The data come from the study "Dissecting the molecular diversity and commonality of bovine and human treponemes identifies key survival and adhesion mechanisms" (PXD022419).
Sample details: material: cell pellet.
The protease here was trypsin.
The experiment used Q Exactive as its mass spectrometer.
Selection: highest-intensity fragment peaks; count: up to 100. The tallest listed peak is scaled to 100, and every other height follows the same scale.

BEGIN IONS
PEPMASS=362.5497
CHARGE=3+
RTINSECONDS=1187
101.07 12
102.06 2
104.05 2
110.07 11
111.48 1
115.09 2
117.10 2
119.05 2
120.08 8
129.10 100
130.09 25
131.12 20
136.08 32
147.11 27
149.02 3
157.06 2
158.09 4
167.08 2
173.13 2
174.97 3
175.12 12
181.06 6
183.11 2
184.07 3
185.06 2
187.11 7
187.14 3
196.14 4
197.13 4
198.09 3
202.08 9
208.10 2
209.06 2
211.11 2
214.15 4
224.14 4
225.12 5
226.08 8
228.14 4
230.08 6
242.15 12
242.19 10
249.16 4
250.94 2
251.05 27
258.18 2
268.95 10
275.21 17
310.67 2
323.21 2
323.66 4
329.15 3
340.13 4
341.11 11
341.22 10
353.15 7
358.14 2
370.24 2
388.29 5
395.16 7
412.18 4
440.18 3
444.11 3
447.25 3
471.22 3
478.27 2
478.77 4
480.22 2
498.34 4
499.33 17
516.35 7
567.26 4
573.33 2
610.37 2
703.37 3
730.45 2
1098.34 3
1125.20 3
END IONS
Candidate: LQNDVQLKK (0.99)
Calculated mass: 1084.6241 Da
Error: +3.0 ppm
Matched intensity: 47%
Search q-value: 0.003
Order taken from the database: L1-Q2
Peak identities: y1 +K 147.11 | y2 +K 275.21 | y3 +L 388.29 | y4 +Q 516.35 | y6 +DV 730.45 | b2 +LQ 242.15 | b4 +ND 471.22 | y1-H2O 129.10 | y1-NH3 130.09 | y2-NH3 258.18 | y4-H2O 498.34 | y4-NH3 499.33 | y8-NH3²⁺ 478.27 | b2-H2O 224.14 | b2-NH3 225.12 | a2 214.15 | int. NDV 329.15 | int. VQL 341.22 | int. QND 358.14 | int. QLK 370.24 | Q immonium 101.07